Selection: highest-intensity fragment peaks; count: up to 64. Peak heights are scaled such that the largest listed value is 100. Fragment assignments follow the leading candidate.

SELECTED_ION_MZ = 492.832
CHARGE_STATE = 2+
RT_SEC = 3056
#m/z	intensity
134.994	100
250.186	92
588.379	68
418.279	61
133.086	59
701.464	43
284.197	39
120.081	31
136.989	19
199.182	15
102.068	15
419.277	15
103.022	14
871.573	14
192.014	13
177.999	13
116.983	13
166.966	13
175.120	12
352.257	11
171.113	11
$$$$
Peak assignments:
| m/z | ion |
|---|---|
| 250.19 | y2 |
| 418.28 | y4 |
| 588.38 | y6 |
| 701.46 | y7 |
| 871.57 | y9 |
| 171.11 | b2 |
| 284.20 | b3 |
ID: LGLLGLPAPK(+6) (0.99)
Mods: a heavy SILAC label on K10
Share of listed intensity explained: 49%
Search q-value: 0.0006
Protein: Cell division cycle 5-like protein (Cdc5l, Q6A068)
Residues: 478-487
Organism: Mus musculus
Measured neutral mass: 983.649 Da
Order not shown by the fragments: G5-L6, P7-A8, P9-K10

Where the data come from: The sample under study is from Mus musculus. The sample: material: embryonic stem cells; silac mix: Tet1 FLAG IP (light) vs empty vector IP (heavy). The proteins were cleaved with trypsin. MS/MS on LTQ Orbitrap Velos, fragmentation by HCD.